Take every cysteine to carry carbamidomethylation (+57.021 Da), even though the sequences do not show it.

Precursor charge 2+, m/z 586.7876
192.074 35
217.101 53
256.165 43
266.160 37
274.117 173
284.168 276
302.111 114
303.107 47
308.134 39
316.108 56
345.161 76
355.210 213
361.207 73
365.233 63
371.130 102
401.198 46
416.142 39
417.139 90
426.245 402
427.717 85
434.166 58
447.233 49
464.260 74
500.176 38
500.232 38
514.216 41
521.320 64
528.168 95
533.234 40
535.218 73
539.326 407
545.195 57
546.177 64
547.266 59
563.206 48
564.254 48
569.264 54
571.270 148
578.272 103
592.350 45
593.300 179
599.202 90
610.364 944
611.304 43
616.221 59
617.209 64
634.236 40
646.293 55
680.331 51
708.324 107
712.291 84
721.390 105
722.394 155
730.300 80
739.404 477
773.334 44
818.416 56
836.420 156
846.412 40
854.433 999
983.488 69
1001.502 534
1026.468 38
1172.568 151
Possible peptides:
#1 GNFDEALAAHK [99%]
Mods: none
Chemical formula: C51H77N15O17
Calculated monoisotopic mass: 1171.5622 Da
Precursor error: -1.3 ppm
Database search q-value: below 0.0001
Source protein: Protein disulfide-isomerase (P4HB, P05307)
Location: 34-44
Ion assignments: int ALA at 256.165, y2-H2O at 266.160, y2 at 284.168, b3-NH3 at 302.111, y3 at 355.210, y7-H2O^2 at 361.207, b4-NH3 at 417.139, y4 at 426.245, y8^2 at 427.717, b4 at 434.166, y5 at 539.326, b5-H2O at 545.195, b5-NH3 at 546.177, b5 at 563.206, precursor-NH3^2 at 578.272, y6 at 610.364, b6-NH3 at 617.209, b6 at 634.236, y7-H2O at 721.390, b7-NH3 at 730.300, y7 at 739.404, y8-H2O at 836.420, y8 at 854.433, y9-H2O at 983.488, y9 at 1001.502, b10 at 1026.468, precursor at 1172.568

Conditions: The sample was prepared from Bos taurus. Embryo pools lysed, reduced, alkylated and Trypsin/LysC digested with PreOmics iST kit; one embryo-equivalent (~300 ng) on Aurora C18 nanoLC column, 120 min gradient, timsTOF Pro DDA-PASEF; spectral counting quantification. Conditions of this sample: strain: Holstein (donor dams); material: pooled embryos; setting: developed in vivo; time: 8-12 cell stage. The enzyme used for digestion was trypsin. Recorded on timsTOF Pro.